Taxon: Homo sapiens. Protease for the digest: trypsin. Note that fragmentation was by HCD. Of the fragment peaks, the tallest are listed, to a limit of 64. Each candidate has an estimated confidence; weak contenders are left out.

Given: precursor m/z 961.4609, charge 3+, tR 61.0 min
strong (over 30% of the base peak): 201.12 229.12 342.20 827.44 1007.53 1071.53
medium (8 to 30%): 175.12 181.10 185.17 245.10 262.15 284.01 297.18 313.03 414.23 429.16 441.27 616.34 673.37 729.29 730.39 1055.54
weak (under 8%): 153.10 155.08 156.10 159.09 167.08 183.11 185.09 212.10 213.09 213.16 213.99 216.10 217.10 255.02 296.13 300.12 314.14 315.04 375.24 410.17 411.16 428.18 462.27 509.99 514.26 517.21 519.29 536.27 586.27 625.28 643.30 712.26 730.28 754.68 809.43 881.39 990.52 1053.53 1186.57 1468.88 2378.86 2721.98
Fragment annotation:
- 175.12: y1 +R
- 262.15: y2 +S
- 375.24: y3 +L
- 462.27: y4 +S
- 519.29: y5 +G
- 616.34: y6 +P
- 673.37: y7 +G
- 730.39: y8 +G
- 827.44: y9 +P
- 414.23: y9^2
- 1071.53: y11 +PM(+15.99)
- 536.27: y11^2
- 1186.57: y12 +D
- 229.12: b2 +DI
- 342.20: b3 +L
- 441.27: b4 +V
- 809.43: y9-H2O
- 1007.53: y11-CH4SO
- 1053.53: y11-H2O
- 201.12: a2
- 155.08: int PG
- 167.08: int PS-H2O
- 185.09: int PS
- 185.17: int LV-CO
- 212.10: int PGG
- 213.09: int PD
- 213.16: int LV
- 216.10: int SQ
- 217.10: int PM(+15.99)-CO
- 245.10: int PM(+15.99)
- 296.13: int PSE-H2O
- 300.12: int PDS
- 314.14: int PSE
- 428.18: int PDSQ
- 429.16: int PSED
- 517.21: int DSQW
- 643.30: int PSEDLT
- 729.29: int PDSQWD
- 159.09: imm. W
Putative peptide: DILVPSEDLTPDSQWDPM(+15.99)PGGPGSLSR (99%)
Modified residues: oxidation on M18; Elemental formula: C124H192N32O45S; Bond coverage: 14 of 26; From protein: Amyloid-beta A4 precursor protein-binding family A member 3 (APBA3, O96018); Protein positions: 23-49; Species: Homo sapiens